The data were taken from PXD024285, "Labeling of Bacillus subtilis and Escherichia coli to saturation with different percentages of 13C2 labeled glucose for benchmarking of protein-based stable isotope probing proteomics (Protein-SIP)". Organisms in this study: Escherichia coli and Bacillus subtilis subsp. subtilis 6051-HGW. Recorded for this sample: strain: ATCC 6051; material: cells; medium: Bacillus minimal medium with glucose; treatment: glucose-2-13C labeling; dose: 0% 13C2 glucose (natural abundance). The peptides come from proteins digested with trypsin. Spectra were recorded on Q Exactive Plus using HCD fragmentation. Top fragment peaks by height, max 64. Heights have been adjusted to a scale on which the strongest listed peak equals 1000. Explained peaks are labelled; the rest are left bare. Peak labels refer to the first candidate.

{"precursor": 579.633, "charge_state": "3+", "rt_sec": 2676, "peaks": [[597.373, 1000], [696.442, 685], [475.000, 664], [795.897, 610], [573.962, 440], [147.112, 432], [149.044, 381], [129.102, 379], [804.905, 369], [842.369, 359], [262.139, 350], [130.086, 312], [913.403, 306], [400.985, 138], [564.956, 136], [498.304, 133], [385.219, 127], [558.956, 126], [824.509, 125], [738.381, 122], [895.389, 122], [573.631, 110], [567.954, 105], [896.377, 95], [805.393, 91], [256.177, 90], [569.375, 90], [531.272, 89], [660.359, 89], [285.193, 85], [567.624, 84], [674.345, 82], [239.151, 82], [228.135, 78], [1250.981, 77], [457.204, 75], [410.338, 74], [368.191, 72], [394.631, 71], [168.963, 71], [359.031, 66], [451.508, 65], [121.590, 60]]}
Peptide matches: no peptide assigned